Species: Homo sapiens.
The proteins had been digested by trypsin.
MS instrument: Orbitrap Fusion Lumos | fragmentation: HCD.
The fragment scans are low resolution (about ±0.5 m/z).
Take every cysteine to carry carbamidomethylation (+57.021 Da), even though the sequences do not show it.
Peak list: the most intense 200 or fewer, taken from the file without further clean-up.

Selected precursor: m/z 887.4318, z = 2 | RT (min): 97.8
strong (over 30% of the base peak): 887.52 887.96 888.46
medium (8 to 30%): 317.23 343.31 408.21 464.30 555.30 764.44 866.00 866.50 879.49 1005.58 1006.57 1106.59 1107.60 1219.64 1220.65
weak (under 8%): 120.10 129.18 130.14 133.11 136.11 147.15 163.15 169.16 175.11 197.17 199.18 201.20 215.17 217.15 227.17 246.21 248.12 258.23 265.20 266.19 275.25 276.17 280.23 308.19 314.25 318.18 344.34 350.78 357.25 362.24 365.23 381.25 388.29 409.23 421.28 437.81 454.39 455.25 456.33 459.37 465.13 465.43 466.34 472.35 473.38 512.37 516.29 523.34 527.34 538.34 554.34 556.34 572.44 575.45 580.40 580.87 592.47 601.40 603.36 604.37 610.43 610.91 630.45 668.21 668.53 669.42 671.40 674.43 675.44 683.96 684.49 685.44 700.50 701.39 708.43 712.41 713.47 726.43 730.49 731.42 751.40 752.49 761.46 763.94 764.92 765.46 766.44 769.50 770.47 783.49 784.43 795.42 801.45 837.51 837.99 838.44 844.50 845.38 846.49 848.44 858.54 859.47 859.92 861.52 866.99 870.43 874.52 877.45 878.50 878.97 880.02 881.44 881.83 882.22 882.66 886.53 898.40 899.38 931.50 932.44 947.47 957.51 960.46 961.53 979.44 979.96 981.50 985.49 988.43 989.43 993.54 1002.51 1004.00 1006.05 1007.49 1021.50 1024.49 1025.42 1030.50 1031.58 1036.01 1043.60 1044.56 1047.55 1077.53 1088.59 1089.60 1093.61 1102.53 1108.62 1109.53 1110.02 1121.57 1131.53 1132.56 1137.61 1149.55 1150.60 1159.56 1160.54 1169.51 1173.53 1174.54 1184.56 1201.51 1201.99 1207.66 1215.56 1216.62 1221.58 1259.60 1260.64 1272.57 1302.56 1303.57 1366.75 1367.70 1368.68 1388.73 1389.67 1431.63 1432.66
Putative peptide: [+43.0058]-GFCFITFKEEEPVK, fairly high
Modifications: carbamylation on the N-terminus
Chemical formula: C82H120N18O24S
Calculated monoisotopic mass: 1772.8444 Da
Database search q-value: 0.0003
Taxon: Homo sapiens
Precursor neutral mass: 1772.849 Da
Residues the ladder does not order: none
Assigned peaks: 120.10 [imm(F)]; 129.18 [y1-18]; 147.15 [y1]; 246.21 [y2]; 248.12 [b2]; 343.31 [y3]; 408.21 [b3]; 409.23 [b3 isotope]; 472.35 [y4]; 473.38 [y4 isotope]; 527.34 [a4]; 555.30 [b4]; 556.34 [b4 isotope]; 601.40 [y5]; 610.43 [y10^2+]; 668.21 [b5]; 683.96 [y11^2+]; 712.41 [y6-18]; 730.49 [y6]; 731.42 [y6 isotope]; 751.40 [b6-18]; 763.94 [y12^2+]; 769.50 [b6]; 837.51 [y13^2+]; 858.54 [y7]; 859.47 [y7 isotope]; 878.50 [parent-18^2+]; 898.40 [b7-18]; 899.38 [b7-18 isotope]; 1005.58 [y8]; 1044.56 [b8]; 1088.59 [y9-18]; 1089.60 [y9-18 isotope]; 1106.59 [y9]; 1107.60 [y9 isotope]; 1173.53 [b9]; 1174.54 [b9 isotope]; 1219.64 [y10]; 1220.65 [y10 isotope]; 1302.56 [b10]; 1366.75 [y11]; 1367.70 [y11 isotope]; 1431.63 [b11]